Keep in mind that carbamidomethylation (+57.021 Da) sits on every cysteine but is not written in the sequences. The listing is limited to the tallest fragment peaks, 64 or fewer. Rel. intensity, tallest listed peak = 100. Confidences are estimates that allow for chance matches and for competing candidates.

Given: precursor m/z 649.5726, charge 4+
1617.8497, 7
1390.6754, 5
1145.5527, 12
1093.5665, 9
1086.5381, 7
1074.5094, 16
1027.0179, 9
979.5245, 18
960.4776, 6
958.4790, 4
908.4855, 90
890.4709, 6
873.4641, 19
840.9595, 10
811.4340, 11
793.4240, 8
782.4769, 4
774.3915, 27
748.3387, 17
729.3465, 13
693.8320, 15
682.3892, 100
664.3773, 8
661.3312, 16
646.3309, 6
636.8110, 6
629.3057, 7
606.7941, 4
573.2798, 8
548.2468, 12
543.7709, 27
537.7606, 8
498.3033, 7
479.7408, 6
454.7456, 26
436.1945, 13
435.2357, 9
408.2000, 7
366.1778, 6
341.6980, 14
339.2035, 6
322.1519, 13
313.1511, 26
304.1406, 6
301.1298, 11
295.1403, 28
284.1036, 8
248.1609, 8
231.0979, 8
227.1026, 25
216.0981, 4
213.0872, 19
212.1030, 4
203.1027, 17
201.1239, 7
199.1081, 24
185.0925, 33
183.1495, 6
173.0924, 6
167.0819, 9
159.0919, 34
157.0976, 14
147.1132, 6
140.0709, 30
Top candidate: ETPSQPNSHPIQWNAPEPSHITK 0.99
Elemental formula: C114H171N33O37; Calculated monoisotopic mass: 2594.2514 Da; Precursor mass error: +3.8 ppm; Matched intensity: 70%; Cleavages seen: 11 of 22; From protein: Fibronectin (Fn1, P11276); Position in protein: 618-640; Observed mass: 2594.261 Da; Order taken from the database: E1-T2, P3-Q5, P6-H9, P10-W13, P18-S19, H20-I21
Peak identities: 147.1132 -> y1+, 248.1609 -> y2+, 498.3033 -> y4+, 682.3892 -> y6+, 341.6980 -> y6++, 811.4340 -> y7+, 908.4855 -> y8+, 454.7456 -> y8++, 979.5245 -> y9+, 1093.5665 -> y10+, 1617.8497 -> y14+, 1027.0179 -> y18++, 231.0979 -> b2+, 664.3773 -> y6-H2O+, 793.4240 -> y7-H2O+, 890.4709 -> y8-H2O+, 1390.6754 -> y12-NH3+, 213.0872 -> b2-H2O+, 203.1027 -> a2+, 157.0976 -> internal PS-CO, 167.0819 -> internal PS-H2O, 185.0925 -> internal PS, 199.1081 -> internal TP, 212.1030 -> internal PN, 216.0981 -> internal SQ, 227.1026 -> internal PE, 295.1403 -> internal PSQ-H2O, 301.1298 -> internal WN, 304.1406 -> internal SHP-H2O, 313.1511 -> internal PSQ, 322.1519 -> internal SHP, 339.2035 -> internal PIQ, 435.2357 -> internal SHPI, 436.1945 -> internal PNSH, 548.2468 -> internal PEPSH, 646.3309 -> internal PNSHPI, 661.3312 -> internal PEPSHI, 159.0919 -> immonium W

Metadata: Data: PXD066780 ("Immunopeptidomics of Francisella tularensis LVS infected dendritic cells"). MHC-II (I-Ab) complexes were immunoprecipitated with Y-3P antibody, acid-eluted and cleaned by SCX and C18 solid-phase extraction. Bacterial pellets were lysed in SDC and digested with Lys-C/trypsin. Nano-LC C18 reversed phase with positive-mode HCD DDA on a Q Exactive. Protease: none. The instrument used was Q Exactive.